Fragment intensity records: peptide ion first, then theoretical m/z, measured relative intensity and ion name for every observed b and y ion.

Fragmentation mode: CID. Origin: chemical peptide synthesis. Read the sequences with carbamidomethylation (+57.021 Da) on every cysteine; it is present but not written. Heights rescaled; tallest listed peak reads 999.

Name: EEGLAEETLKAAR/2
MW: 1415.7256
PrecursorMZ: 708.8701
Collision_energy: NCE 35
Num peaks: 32
246.16 68 y2
259.09 43 b2
316.11 64 b3
317.19 260 y3
330.21 44 y6^2
394.73 32 y7^2
429.20 47 b4
445.29 333 y4
459.26 61 y8^2
494.77 227 y9^2
500.24 59 b5
550.78 33 b10^2
551.32 203 y10^2
558.37 158 y5
579.83 885 y11^2
586.30 94 b11^2
621.81 35 b12^2
629.28 64 b6
644.35 388 y12^2
659.42 409 y6
758.32 47 b7
788.46 614 y7
859.37 51 b8
917.51 737 y8
972.45 66 b9
988.54 999 y9
1100.55 29 b10
1101.63 52 y10
1158.65 143 y11
1171.58 105 b11
1242.62 153 b12
1287.69 13 y12

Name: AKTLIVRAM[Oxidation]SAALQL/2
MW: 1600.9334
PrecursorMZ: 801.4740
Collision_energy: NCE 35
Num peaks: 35
260.16 27 y2
301.19 10 b3
373.24 37 y3
414.27 24 b4
427.28 26 b8^2
444.28 47 y4
488.77 2 y9^2
500.80 7 b9^2
515.32 43 y5
527.36 61 b5
538.30 15 y10^2
544.32 32 b10^2
579.84 8 b11^2
594.84 10 y11^2
602.35 32 y6
615.36 89 b12^2
626.42 118 b6
651.38 54 y12^2
671.90 248 b13^2
701.91 94 y13^2
735.93 999 b14^2
749.39 61 y7
782.52 97 b7
820.42 27 y8
853.56 82 b8
976.52 111 y9
1000.60 68 b9
1075.59 113 y10
1087.63 74 b10
1158.67 158 b11
1188.68 55 y11
1229.70 106 b12
1301.76 16 y12
1342.79 176 b13
1402.81 27 y13

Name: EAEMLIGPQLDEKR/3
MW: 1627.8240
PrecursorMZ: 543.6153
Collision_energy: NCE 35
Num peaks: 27
175.12 19 y1
201.09 12 b2
216.63 5 y3^2
274.15 8 y4^2
303.21 6 y2
330.13 15 b3
330.69 15 y5^2
394.72 6 y6^2
432.26 5 y3
443.24 194 y7^2
461.17 11 b4
471.75 999 y8^2
528.30 507 y9^2
574.25 22 b5
584.84 282 y10^2
650.36 91 y11^2
660.37 4 y5
687.34 34 b6
714.88 43 y12^2
727.86 13 b13^2
744.36 59 b7
750.40 23 y13^2
788.43 7 y6
885.48 6 y7
942.50 1 y8
969.47 1 b9
1168.67 1 y10

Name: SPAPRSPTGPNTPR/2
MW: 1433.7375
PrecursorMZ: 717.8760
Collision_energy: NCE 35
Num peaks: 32
256.13 134 b3
272.17 233 y2
353.18 21 b4
371.70 17 y7^2
373.22 76 y3
397.71 6 b8^2
420.22 40 y8^2
426.22 51 b9^2
487.26 13 y4
509.28 403 b5
531.77 29 b11^2
541.79 29 y10^2
582.29 329 b12^2
584.32 145 y5
590.32 999 y11^2
596.32 305 b6
625.83 374 y12^2
630.82 99 b13^2
641.34 301 y6
674.36 202 y13^2
742.38 73 y7
794.42 185 b8
839.44 947 y8
851.44 212 b9
926.47 909 y9
948.49 44 b10
1062.53 231 b11
1082.57 20 y10
1163.58 744 b12
1179.62 34 y11
1250.66 10 y12
1260.63 81 b13